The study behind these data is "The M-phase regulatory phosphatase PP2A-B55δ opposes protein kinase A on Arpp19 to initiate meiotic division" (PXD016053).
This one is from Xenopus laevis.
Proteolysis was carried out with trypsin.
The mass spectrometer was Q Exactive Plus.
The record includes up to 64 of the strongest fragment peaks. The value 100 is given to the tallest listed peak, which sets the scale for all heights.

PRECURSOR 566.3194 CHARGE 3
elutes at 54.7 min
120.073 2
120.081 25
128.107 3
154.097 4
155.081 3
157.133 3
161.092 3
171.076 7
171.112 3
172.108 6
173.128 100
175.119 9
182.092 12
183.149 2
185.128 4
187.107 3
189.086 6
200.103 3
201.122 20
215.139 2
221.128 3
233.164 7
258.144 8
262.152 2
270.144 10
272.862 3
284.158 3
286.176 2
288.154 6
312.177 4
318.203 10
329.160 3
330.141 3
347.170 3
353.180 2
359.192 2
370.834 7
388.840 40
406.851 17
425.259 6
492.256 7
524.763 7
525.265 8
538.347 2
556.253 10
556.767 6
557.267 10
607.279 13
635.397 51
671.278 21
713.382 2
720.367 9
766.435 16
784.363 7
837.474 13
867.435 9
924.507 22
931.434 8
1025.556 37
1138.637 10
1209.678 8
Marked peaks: {"157.13": "int. AL-CO", "161.09": "int. TS-CO", "171.08": "int. TS-H2O", "171.11": "int. VA", "173.13": "a2", "175.12": "y1", "185.13": "int. AL", "187.11": "int. SV", "189.09": "int. TS", "201.12": "b2", "215.14": "int. IT", "258.14": "int. SVA", "270.14": "int. TSV-H2O", "284.16": "b3-H2O", "286.18": "int. ALT", "288.15": "int. TSV", "312.18": "y2", "318.20": "y5(2+)", "359.19": "int. TSVA", "425.26": "y3", "538.35": "y4", "635.40": "y5", "766.44": "y6", "837.47": "y7", "924.51": "y8", "1025.56": "y9", "1138.64": "y10", "1209.68": "y11"}
Likeliest peptide: SITSVALTSAMPIIHR
Assignment confidence: secure
Modifications: none
Monoisotopic mass: 1695.9342 Da
Mass error: +1.3 ppm
Intensity explained: 58%
Residues whose order the peaks leave open: S1-I2, T3-V5